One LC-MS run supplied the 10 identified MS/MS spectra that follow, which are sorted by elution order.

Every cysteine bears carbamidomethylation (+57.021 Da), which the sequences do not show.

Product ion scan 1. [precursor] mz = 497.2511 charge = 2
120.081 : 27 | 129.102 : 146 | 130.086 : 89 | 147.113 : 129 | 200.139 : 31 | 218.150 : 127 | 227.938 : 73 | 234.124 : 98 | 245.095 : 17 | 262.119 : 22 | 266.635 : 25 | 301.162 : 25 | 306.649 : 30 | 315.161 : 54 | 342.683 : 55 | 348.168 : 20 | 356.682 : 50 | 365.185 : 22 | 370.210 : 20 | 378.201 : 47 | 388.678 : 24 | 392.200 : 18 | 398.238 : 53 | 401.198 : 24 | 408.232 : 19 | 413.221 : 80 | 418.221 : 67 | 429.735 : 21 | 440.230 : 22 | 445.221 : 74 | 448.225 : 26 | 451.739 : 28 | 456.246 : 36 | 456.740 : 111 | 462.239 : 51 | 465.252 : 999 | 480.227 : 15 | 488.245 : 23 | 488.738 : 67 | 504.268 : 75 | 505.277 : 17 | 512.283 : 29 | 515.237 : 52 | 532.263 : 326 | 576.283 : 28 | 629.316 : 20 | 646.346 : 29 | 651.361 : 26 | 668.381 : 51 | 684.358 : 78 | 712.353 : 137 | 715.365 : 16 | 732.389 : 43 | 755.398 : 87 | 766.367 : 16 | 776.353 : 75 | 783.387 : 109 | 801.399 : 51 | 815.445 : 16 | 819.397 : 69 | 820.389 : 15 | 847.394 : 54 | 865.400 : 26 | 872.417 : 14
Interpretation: NFRNPM(+15.99)AK (prob. 99%)
Fragment assignments: {"Imm-F": 120.081, "y1-18": 129.102, "y1-17": 130.086, "y1": 147.113, "y2-18": 200.139, "y2": 218.150, "a2": 234.124, "b2-17": 245.095, "b2": 262.119, "b4^2+": 266.635, "b5-17^2+": 306.649, "b5^2+": 315.161, "y3": 365.185, "b6^2+": 388.678, "y4-64": 398.238, "b3-17": 401.198, "y7-64^2+": 408.232, "b3": 418.221, "y7^2+": 440.230, "y4": 462.239, "prec-64^2+": 465.252, "prec-18^2+": 488.245, "prec-17^2+": 488.738, "a4": 504.268, "y5-64": 512.283, "b4-17": 515.237, "b4": 532.263, "y5": 576.283, "b5": 629.316, "y6-64": 668.381, "b6-64": 712.353, "y6": 732.389, "b6": 776.353, "b7-64": 783.387, "a7": 819.397, "b7": 847.394}

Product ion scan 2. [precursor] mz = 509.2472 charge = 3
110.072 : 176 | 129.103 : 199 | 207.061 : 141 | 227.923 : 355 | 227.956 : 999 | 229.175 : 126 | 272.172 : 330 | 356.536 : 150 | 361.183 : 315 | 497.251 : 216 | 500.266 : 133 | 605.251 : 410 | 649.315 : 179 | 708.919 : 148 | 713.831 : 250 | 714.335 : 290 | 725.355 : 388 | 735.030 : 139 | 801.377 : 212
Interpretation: VEQRPDPVEDGER (prob. 90%)
Fragment assignments: {"y3": 361.183, "y5": 605.251, "y11^2+": 649.315, "y12^2+": 713.831, "y12^2+ iso1": 714.335, "b6": 725.355, "y7": 801.377}

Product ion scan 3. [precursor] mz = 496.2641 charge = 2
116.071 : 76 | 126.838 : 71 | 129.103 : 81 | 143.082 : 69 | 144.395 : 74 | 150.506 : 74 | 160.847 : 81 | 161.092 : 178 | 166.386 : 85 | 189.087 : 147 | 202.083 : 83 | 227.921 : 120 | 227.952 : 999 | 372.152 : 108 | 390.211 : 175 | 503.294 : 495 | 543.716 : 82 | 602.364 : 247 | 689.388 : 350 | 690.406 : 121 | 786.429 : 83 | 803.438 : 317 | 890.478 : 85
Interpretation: TSNSVLQSR (prob. 99%)
Fragment assignments: {"a2": 161.092, "b2": 189.087, "int SN": 202.083, "b4-18": 372.152, "y3": 390.211, "y4": 503.294, "y5": 602.364, "y6": 689.388, "y7": 803.438, "y8": 890.478}

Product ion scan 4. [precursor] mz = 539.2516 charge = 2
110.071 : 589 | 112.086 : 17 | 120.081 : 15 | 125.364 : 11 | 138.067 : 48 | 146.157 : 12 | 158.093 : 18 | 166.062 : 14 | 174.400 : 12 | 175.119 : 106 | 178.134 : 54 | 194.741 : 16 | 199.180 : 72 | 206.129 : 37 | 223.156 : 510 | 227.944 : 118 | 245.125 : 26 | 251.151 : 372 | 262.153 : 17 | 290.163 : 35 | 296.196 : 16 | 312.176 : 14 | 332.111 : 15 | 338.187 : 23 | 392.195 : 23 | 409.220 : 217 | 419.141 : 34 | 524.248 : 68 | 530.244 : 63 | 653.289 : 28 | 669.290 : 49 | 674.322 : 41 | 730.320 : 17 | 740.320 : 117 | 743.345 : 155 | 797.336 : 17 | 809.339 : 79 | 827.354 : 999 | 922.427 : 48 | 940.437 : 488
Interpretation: HLSSEDFSR (prob. 99%)
Fragment assignments: {"Imm-H": 110.071, "Imm-R-17": 112.086, "Imm-F": 120.081, "y1-17": 158.093, "y1": 175.119, "a2": 223.156, "y2-17": 245.125, "b2": 251.151, "y2": 262.153, "int SED": 332.111, "b3": 338.187, "y3-17": 392.195, "y3": 409.220, "int SSED": 419.141, "y4": 524.248, "prec-18^2+": 530.244, "y5": 653.289, "b6": 669.290, "y6": 740.320, "y7-18": 809.339, "y7": 827.354, "y8-18": 922.427, "y8": 940.437}

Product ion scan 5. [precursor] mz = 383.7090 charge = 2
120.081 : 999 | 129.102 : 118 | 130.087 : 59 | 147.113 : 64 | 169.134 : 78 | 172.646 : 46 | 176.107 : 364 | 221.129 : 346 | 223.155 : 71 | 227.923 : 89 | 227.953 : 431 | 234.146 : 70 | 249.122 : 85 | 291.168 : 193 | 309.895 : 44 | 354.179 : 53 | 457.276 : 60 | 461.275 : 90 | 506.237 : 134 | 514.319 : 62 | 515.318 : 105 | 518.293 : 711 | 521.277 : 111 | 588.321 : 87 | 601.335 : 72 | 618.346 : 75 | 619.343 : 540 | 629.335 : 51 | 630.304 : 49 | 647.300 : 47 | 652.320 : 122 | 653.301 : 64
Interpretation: FTGGLGSK (prob. 99%)
Fragment assignments: {"Imm-F": 120.081, "y1-18": 129.102, "y1-17": 130.087, "y1": 147.113, "a2": 221.129, "y2": 234.146, "b2": 249.122, "y3": 291.168, "y5": 461.275, "y6": 518.293, "y7-18": 601.335, "y7": 619.343}

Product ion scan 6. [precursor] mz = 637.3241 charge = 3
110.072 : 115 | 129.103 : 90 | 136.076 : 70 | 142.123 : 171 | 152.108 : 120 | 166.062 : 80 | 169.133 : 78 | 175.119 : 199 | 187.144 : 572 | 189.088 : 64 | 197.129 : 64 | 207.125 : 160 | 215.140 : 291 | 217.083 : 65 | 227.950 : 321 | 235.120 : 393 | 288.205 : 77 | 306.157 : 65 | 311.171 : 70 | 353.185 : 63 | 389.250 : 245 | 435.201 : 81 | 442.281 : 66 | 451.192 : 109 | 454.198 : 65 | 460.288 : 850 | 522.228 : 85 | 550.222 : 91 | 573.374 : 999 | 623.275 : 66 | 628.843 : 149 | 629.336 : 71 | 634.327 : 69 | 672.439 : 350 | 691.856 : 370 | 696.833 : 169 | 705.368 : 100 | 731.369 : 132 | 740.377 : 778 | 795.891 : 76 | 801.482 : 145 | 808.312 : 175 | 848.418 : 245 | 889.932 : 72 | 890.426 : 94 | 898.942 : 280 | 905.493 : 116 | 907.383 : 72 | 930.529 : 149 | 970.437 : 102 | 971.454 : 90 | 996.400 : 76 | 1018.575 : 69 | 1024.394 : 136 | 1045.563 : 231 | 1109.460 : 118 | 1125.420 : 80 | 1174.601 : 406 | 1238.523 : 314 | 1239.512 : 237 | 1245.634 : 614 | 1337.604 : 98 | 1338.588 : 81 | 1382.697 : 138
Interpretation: LTSEPHAEDEEVLATIR (prob. 99%)
Fragment assignments: {"Imm-H": 110.072, "y1": 175.119, "a2": 187.144, "int TS": 189.088, "b2-18": 197.129, "int PH-28": 207.125, "b2": 215.140, "int SE": 217.083, "int PH": 235.120, "y2": 288.205, "int PHA": 306.157, "y3": 389.250, "int EPHA": 435.201, "y4-18": 442.281, "int SEPH": 451.192, "y4": 460.288, "y5": 573.374, "y6": 672.439, "y12^2+": 691.856, "y13-18^2+": 731.369, "y13^2+": 740.377, "y14-18^2+": 795.891, "y7": 801.482, "y15^2+": 848.418, "y16-18^2+": 889.932, "y16-17^2+": 890.426, "y16^2+": 898.942, "y8": 930.529, "y9": 1045.563, "y10": 1174.601, "b11": 1238.523, "y11": 1245.634, "b12": 1337.604, "y12": 1382.697}

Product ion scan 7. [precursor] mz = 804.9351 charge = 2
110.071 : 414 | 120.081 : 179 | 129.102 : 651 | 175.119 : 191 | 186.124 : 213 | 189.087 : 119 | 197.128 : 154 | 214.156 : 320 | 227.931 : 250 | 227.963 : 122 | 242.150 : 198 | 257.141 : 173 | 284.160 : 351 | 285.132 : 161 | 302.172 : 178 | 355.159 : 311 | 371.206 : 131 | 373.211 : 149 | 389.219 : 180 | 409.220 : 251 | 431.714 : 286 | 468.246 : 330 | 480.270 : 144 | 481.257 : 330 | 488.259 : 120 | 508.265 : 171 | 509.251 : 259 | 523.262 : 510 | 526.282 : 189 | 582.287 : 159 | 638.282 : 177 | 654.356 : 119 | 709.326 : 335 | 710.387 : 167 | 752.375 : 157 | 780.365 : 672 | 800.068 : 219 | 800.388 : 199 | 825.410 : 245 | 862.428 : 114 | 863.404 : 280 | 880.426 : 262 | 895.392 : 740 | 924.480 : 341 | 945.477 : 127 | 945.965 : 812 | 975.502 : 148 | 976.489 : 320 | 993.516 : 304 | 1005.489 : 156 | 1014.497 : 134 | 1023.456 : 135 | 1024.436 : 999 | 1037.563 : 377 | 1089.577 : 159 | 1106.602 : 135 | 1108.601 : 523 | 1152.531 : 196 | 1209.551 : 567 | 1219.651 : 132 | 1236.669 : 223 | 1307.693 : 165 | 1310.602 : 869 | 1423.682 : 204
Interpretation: STLAQALVDKYGGSAK (prob. 99%)
Fragment assignments: {"y1-18": 129.102, "b2": 189.087, "b3-18": 284.160, "b3": 302.172, "b4": 373.211, "y6": 582.287, "y13^2+": 654.356, "y7": 710.387, "y8": 825.410, "y9": 924.480, "y10": 1037.563, "y11": 1108.601, "y12-17": 1219.651, "y12": 1236.669, "y13": 1307.693}
Probably co-isolated: QLFHPEQLITGKEDAANNYAR [z=3] - y1 175.119, b2 242.150, b3 389.219, y3 409.220, y4 523.262, b4 526.282, b6 752.375, b8 993.516, y9 1023.456, b9 1106.602

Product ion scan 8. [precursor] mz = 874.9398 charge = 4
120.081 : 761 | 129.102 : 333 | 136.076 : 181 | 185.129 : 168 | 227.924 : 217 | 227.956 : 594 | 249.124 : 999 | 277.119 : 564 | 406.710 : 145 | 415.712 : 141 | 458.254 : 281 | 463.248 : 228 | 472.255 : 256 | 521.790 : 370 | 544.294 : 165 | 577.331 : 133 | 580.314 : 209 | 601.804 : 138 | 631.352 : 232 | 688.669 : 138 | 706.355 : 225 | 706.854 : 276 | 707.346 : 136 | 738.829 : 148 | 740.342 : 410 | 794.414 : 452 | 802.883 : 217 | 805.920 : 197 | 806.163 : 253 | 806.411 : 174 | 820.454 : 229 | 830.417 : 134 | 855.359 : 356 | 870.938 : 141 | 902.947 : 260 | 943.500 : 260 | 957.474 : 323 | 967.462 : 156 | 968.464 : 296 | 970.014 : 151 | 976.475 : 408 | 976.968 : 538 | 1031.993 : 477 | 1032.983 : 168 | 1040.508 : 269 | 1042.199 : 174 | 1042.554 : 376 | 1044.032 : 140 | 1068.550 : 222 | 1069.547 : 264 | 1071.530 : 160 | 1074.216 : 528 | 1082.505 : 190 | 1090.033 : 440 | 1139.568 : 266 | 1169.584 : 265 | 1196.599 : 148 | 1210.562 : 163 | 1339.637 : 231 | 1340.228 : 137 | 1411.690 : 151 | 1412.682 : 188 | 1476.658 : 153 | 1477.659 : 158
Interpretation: FEPFGNKGQTLVVQFTVKHEQNIDCGGGYVK (prob. 90%)
Fragment assignments: {"Imm-F": 120.081, "y1-18": 129.102, "Imm-Y": 136.076, "a2": 249.124, "b2": 277.119, "int PFGNK": 544.294, "y6": 580.314, "b11-17^2+": 601.804, "y13^2+": 738.829, "y7": 740.342, "y14^2+": 802.883, "y29^4+": 805.920, "y29^4+ iso1": 806.163, "y29^4+ iso2": 806.411, "y8": 855.359, "y16^2+": 902.947, "y17-18^2+": 967.462, "y9": 968.464, "y17^2+": 976.475, "y18-17^2+": 1031.993, "y18^2+": 1040.508, "y29^3+": 1074.216, "y10": 1082.505, "y19^2+": 1090.033, "y20^2+": 1139.568, "y11": 1210.562, "y13": 1476.658, "y13 iso1": 1477.659}

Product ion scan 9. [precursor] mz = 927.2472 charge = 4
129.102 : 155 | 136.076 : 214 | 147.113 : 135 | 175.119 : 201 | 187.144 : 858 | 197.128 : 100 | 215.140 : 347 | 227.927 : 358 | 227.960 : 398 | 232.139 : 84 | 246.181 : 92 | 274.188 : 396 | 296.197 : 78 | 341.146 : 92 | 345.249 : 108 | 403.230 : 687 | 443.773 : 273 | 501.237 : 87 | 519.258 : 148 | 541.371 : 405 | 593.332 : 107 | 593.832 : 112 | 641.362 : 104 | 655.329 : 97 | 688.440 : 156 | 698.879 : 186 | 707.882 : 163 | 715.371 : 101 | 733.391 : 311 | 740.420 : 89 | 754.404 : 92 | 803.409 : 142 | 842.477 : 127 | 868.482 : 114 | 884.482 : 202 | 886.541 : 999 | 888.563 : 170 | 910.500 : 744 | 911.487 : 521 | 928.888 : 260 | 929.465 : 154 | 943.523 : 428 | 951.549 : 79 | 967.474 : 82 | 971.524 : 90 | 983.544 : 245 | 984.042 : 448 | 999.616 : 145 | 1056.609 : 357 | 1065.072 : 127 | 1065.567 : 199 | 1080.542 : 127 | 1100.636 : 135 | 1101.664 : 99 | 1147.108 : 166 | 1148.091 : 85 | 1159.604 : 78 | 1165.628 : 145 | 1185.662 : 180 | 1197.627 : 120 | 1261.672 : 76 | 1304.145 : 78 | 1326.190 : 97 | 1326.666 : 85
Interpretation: TLGGEKFPLIEQTYYPNHKEM(+15.99)LTLPTFPVVVK (prob. 90%)
Fragment assignments: {"y1-18": 129.102, "Imm-Y": 136.076, "y1": 147.113, "a2": 187.144, "b2-18": 197.128, "b2": 215.140, "y2": 246.181, "int PVV": 296.197, "y3": 345.249, "y8^2+": 443.773, "y5": 541.371, "b11^2+": 593.332, "b11^2+ iso1": 593.832, "int PTFPVV": 641.362, "y6": 688.440, "b13-18^2+": 698.879, "b13^2+": 707.882, "b7-18": 715.371, "b7": 733.391, "y8": 886.541, "b9": 943.523, "y17-64^2+": 951.549, "y17^2+": 983.544, "y17^2+ iso1": 984.042, "y9": 999.616, "b10": 1056.609, "y18^2+": 1065.072, "y18^2+ iso1": 1065.567, "b11": 1185.662}

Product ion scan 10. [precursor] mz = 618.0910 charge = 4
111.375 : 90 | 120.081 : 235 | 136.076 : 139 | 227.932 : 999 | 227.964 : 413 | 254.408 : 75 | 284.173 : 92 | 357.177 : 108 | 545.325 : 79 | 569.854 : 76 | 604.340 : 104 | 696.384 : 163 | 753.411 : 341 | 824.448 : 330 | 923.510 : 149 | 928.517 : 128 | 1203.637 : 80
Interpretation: FQTKVPNIYAIGDVVAGPMLAHK (prob. 90%)
Fragment assignments: {"Imm-F": 120.081, "Imm-Y": 136.076, "y2": 284.173, "int AIGD": 357.177, "b5": 604.340, "y6": 696.384, "y7": 753.411, "y8": 824.448, "y9": 923.510, "b8": 928.517}

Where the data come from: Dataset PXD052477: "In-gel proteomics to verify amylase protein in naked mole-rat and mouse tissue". The study covers Mus musculus and Heterocephalus glaber. Conditions of this sample: extract: in-gel tryptic digest. The sample was digested using trypsin. Spectra were recorded on Orbitrap Exploris 480 using HCD fragmentation.